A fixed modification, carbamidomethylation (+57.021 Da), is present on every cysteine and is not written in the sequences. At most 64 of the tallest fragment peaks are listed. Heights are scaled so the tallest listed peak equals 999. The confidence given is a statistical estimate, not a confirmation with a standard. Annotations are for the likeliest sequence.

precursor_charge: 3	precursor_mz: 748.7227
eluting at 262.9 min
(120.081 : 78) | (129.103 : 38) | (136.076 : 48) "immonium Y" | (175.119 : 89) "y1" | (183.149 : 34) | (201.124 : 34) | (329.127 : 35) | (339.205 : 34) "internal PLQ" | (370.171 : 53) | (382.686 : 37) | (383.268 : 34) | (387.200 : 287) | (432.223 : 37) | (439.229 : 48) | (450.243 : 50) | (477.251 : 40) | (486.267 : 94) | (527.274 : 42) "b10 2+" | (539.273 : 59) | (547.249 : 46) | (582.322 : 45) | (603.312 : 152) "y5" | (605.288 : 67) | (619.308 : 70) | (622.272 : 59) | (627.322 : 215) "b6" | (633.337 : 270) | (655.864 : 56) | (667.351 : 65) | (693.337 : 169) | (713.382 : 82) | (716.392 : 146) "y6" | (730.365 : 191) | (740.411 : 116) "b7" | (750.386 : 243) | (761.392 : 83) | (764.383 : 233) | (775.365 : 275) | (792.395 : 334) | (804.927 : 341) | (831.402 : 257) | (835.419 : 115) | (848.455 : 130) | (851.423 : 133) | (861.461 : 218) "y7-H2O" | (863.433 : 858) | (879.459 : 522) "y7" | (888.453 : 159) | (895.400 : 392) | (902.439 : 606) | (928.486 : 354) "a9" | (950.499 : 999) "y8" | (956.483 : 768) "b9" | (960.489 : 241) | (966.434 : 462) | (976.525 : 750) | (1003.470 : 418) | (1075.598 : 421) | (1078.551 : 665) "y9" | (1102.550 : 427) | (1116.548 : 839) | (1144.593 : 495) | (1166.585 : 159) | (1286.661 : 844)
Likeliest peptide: GRDLNALSEPLQAYLEEAVR (probable, 90%)
Mass error: -3.7 ppm | Share of listed intensity explained: 28% | Cleavages seen: 10 of 19 | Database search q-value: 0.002 | Protein: Uncharacterized protein (BN1205_020880, A0A0F7UYN1) | Organism: Toxoplasma gondii | Measured neutral mass: 2243.146 Da
Probably mixed in: VNVHGEGVALVSIAM[+15.9949]DFVPDR [z=3] - y3 387.200, y4 486.267, y5 633.337, b7 693.337, y7 895.400, y8 966.434, b10 976.525, b11 1075.598

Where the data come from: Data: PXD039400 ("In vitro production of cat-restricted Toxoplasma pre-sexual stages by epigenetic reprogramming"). Species in the dataset: Homo sapiens and Toxoplasma gondii RH. Recorded for this sample: strain: RH AP2XII-1 mAID / AP2XI-2 mAID; material: infected human foreskin fibroblast cells; genotype: AP2XII-1 and AP2XI-2 conditional double knockdown (auxin-inducible degron); treatment: indole-3-acetic acid (AP2 depletion); time: 48 h; medium: DMEM with 10% fetal bovine serum. Enzymatic digestion was performed using trypsin. Acquisition was done on Q Exactive HF.